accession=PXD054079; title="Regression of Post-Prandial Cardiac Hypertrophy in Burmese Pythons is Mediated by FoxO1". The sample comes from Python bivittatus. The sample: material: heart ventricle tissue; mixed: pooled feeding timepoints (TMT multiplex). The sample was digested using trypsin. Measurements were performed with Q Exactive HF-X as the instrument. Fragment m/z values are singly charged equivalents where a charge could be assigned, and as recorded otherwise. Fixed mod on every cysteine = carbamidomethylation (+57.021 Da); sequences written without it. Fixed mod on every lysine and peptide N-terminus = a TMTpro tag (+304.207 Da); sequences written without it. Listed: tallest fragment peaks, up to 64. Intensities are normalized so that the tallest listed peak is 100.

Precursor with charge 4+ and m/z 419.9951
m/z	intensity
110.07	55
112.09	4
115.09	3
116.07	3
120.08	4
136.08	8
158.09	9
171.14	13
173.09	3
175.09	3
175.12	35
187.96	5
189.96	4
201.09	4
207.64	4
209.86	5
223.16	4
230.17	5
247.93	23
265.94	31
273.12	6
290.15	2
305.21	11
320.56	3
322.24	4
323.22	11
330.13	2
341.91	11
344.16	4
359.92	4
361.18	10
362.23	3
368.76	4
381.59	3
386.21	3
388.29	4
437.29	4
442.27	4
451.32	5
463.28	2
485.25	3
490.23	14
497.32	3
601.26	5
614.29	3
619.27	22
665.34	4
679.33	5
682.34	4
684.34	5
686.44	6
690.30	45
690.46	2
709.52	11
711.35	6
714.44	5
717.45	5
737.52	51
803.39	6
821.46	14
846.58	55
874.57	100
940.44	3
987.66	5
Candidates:
#1 KHIAEEADR, 99%
Intensity explained: 66% | Backbone bonds with an ion: 8 of 8 | Observed mass: 1675.951 Da
Identified fragments: 110.07 [immonium H], 112.09 [immonium R-NH3], 158.09 [y1-NH3], 173.09 [int(AE-CO)], 175.12 [y1], 201.09 [int(AE)], 273.12 [y2-NH3], 290.15 [y2], 305.21 [tag ion], 330.13 [int(AEE)], 344.16 [y3-NH3], 361.18 [y3], 463.28 [b7+++], 490.23 [y4], 601.26 [y5-H2O], 619.27 [y5], 690.30 [y6], 709.52 [a1], 737.52 [b1], 803.39 [y7], 846.58 [a2], 874.57 [b2], 940.44 [y8], 987.66 [b3]